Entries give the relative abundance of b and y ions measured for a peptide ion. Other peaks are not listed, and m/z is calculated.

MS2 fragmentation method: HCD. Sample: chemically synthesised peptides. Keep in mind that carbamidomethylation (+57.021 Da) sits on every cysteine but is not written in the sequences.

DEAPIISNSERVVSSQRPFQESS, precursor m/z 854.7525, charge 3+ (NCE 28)
<peaks>
106.0499/5 (y1)
193.0819/8 (y2)
245.0768/69 (b2)
316.1139/22 (b3)
413.1667/5 (b4)
526.2507/5 (b5)
694.3043/5 (y6)
753.8866/6 (y13++)
861.9239/5 (y15++)
918.9454/7 (y16++)
934.9767/10 (b17++)
962.4614/51 (y17++)
1019.0034/60 (y18++)
1075.5454/21 (y19++)
1121.0665/8 (b20++)
1124.0718/100 (y20++)
1152.5280/8 (y10)
1159.5905/17 (y21++)
1185.5879/4 (b21++)
</peaks>

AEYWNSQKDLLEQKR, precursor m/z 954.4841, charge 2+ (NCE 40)
<peaks>
175.1190/70 (y1)
201.0870/90 (b2)
303.2139/19 (y2)
364.1503/33 (b3)
431.2725/49 (y3)
504.2327/1 (b8++)
515.3062/5 (y8++)
550.2296/11 (b4)
560.3151/34 (y4)
622.8515/5 (y10++)
664.2725/4 (b5)
673.3992/32 (y5)
679.8730/3 (y11++)
751.3046/2 (b6)
772.9126/2 (y12++)
786.4832/100 (y6)
854.4443/2 (y13++)
901.5101/58 (y7)
1029.6051/38 (y8)
1157.6637/17 (y9)
1244.6957/37 (y10)
1358.7386/34 (y11)
1544.8180/9 (y12)
1707.8813/1 (y13)
</peaks>

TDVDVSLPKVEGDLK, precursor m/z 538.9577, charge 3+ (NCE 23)
<peaks>
147.1128/2 (y1)
217.0819/33 (b2)
260.1969/14 (y2)
316.1503/5 (b3)
431.1772/5 (b4)
432.2453/1 (y4)
443.2556/5 (y8++)
499.7977/2 (y9++)
530.2457/2 (b5)
543.3137/14 (y10++)
561.2878/1 (y5)
592.8479/16 (y11++)
650.3614/50 (y12++)
660.3563/1 (y6)
678.3381/2 (b13++)
699.8956/100 (y13++)
757.4091/26 (y14++)
885.5040/7 (y8)
1085.6201/1 (y10)
</peaks>

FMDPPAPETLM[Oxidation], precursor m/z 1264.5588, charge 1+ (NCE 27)
<peaks>
166.0532/3 (y1)
279.1373/2 (y2)
380.1850/4 (y3)
606.2803/86 (y5)
659.2858/18 (b6)
677.3174/2 (y6)
774.3702/11 (y7)
871.4230/100 (y8)
885.3811/7 (b8)
986.4288/17 (b9)
986.4500/17 (y9)
1099.5128/21 (b10)
</peaks>

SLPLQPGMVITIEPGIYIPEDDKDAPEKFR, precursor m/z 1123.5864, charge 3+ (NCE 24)
<peaks>
175.1190/1 (y1)
298.1761/2 (b3)
411.2602/2 (b4)
495.7720/1 (y8++)
539.3188/9 (b5)
723.8466/8 (y12++)
747.4148/1 (y6)
862.4418/1 (y7)
923.5019/2 (b9)
995.4995/7 (y17++)
1060.0208/4 (y18++)
1116.5627/2 (y19++)
1167.0867/8 (y20++)
1223.6287/11 (y21++)
1273.1628/7 (y22++)
1367.1938/2 (y24++)
1379.7603/2 (b13)
1415.7202/100 (y25++)
1446.6859/4 (y12)
1479.7495/1 (y26++)
1584.8179/2 (y28++)
</peaks>

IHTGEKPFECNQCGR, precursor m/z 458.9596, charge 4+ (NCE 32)
<peaks>
175.1190/23 (y1)
196.5892/4 (y3++)
232.1404/100 (y2)
251.1503/73 (b2)
352.1979/13 (b3)
392.1711/75 (y3)
455.7427/19 (b8++)
538.2620/12 (b5)
600.2793/4 (b10++)
634.2726/3 (y5)
657.3008/4 (b11++)
666.3569/3 (b6)
</peaks>

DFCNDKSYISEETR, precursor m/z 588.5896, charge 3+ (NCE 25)
<peaks>
175.1190/2 (y1)
263.1026/9 (b2)
276.1666/8 (y2)
311.1456/9 (y5++)
367.6876/6 (y6++)
405.2092/12 (y3)
423.1333/5 (b3)
434.1687/1 (b7++)
449.2193/1 (y7++)
515.7004/3 (b8++)
534.2518/17 (y4)
556.7828/2 (y9++)
572.2424/1 (b9++)
614.2962/5 (y10++)
615.7584/2 (b10++)
621.2839/100 (y5)
652.2031/2 (b5)
671.3177/18 (y11++)
734.3679/24 (y6)
751.3330/65 (y12++)
780.2981/3 (b6)
867.3301/13 (b7)
897.4312/4 (y7)
984.4633/5 (y8)
1030.3934/38 (b8)
1143.4775/5 (b9)
</peaks>